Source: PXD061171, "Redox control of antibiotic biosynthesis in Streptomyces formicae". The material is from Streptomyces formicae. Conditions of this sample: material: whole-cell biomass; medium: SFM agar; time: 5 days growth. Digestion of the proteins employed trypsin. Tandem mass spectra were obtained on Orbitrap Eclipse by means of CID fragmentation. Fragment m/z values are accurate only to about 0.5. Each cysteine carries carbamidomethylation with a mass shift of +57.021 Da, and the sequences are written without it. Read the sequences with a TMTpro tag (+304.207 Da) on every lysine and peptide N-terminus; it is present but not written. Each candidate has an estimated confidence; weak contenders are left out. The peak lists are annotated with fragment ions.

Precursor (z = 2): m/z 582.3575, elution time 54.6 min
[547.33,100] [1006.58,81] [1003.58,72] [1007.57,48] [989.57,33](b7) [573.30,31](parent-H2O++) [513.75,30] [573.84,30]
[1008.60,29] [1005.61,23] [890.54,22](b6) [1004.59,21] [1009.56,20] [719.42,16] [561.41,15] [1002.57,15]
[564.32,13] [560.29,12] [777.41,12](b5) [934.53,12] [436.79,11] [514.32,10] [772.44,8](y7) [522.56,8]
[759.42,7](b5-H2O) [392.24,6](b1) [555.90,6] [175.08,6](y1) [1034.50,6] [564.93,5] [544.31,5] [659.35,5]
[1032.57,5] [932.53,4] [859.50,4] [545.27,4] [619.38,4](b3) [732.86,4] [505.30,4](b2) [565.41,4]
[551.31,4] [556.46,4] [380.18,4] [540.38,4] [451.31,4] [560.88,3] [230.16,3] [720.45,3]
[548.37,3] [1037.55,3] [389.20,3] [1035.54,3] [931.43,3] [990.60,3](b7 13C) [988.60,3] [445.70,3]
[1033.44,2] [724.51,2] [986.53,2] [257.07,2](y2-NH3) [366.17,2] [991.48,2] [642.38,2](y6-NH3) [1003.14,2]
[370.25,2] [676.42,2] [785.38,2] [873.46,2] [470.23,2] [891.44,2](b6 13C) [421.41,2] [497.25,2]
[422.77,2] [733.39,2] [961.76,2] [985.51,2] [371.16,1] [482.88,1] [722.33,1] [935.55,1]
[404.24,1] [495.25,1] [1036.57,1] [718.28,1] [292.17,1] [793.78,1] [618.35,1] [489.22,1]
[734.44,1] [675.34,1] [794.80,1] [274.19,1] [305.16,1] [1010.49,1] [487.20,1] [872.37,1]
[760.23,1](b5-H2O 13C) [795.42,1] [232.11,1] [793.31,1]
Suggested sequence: SINGTLVR
Posterior probability: 0.99
Modified residues: only the fixed ones
Molecular formula: C44[13C]7H91N13[15N]2O15
Calculated mass: 1162.6995 Da
Error: +0.8 ppm
Intensity explained: 17%
Backbone bonds with an ion: 6 of 7
Protein match: Protein-export membrane protein SecF (secF, A0A291Q488)
Location: 237-244
Measured neutral mass: 1162.700 Da
Residues the ladder does not order: G4-T5